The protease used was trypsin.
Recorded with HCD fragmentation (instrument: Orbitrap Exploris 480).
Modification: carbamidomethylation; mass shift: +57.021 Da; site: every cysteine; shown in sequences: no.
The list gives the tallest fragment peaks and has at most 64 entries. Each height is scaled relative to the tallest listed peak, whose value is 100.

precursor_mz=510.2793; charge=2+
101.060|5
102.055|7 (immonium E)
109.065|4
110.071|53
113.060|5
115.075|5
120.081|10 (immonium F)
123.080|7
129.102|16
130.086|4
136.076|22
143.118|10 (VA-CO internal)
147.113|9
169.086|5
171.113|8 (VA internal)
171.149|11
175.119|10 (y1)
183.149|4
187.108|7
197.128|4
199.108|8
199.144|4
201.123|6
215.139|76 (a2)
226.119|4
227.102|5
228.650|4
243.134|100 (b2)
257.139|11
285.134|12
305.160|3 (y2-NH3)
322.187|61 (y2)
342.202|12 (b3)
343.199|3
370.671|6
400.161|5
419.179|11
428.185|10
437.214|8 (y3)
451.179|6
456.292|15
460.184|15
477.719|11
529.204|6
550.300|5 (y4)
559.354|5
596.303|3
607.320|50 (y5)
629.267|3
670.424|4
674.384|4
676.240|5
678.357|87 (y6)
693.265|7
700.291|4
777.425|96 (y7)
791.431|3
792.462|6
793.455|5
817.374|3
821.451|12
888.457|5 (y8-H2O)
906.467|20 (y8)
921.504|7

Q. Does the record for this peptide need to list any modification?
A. No modifications to list.

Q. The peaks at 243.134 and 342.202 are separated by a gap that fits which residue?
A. Peak-to-peak difference 99.068; matches valine (V), residue mass 99.068.

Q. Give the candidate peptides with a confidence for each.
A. {"LEVAGLDFR": 0.99}

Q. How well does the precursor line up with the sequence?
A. The theoretical value, m/z 510.2796, yields a relative error of -0.7 ppm.